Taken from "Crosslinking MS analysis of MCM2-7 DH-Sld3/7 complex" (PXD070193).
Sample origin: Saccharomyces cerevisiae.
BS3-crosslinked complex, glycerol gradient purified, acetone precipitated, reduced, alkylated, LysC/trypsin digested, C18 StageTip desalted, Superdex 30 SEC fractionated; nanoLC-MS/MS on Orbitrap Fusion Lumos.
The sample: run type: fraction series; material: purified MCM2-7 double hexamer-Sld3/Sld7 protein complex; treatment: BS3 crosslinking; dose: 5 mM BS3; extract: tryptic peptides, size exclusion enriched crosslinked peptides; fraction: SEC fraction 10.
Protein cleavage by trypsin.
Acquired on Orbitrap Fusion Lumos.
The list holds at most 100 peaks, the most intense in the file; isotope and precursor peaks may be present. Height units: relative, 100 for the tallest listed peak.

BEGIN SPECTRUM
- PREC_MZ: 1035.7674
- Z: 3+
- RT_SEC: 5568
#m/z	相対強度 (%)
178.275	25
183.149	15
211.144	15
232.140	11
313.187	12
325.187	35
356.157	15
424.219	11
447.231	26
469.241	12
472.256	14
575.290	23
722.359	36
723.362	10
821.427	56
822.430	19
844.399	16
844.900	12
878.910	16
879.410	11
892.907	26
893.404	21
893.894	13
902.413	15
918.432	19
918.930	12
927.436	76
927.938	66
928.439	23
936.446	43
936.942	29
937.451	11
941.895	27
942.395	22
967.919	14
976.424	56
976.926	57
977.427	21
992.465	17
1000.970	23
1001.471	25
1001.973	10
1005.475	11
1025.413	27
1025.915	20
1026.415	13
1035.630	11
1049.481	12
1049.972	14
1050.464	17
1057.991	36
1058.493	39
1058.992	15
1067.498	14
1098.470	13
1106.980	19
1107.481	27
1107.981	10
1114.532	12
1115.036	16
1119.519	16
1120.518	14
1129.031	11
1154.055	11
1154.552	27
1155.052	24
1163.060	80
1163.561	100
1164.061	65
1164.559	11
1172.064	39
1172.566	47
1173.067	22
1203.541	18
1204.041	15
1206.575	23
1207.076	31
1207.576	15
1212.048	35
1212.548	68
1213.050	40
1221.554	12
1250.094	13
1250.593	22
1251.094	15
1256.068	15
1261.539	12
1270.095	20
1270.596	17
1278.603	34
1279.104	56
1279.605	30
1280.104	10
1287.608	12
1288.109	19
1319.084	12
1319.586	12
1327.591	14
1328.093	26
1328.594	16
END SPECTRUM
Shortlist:
1. AAIGSS[Phospho]PLNFPS[Phospho]SSQRQNS[Phospho]DVFQSQGR 0.35
2. AAIGSS[Phospho]PLNFPSS[Phospho]SQRQNS[Phospho]DVFQSQGR 0.25
3. AAIGSSPLNFPS[Phospho]S[Phospho]SQRQNS[Phospho]DVFQSQGR 0.10
4. AAIGS[Phospho]SPLNFPS[Phospho]SSQRQNS[Phospho]DVFQSQGR 0.10
Measured neutral mass: 3104.280 Da
Annotation, assuming the first: 232.140 y2; 447.231 y4; 575.290 y5; 722.359 y6; 821.427 y7; 936.446 y8; 313.187 b4; 1005.475 y9-H3PO4; 1119.519 y10-H3PO4; 1025.413 y17-H2O++; 1261.539 y21-NH3++; 469.241 b6-H3PO4; 325.187 internal-PLN; 472.256 internal-PLNF; 723.362 y6 M+1; 822.430 y7 M+1; 937.451 y8 M+1; 1025.915 y17-H2O++ M+1; 1026.415 y17-H2O++ M+2; 1120.518 y10-H3PO4 M+1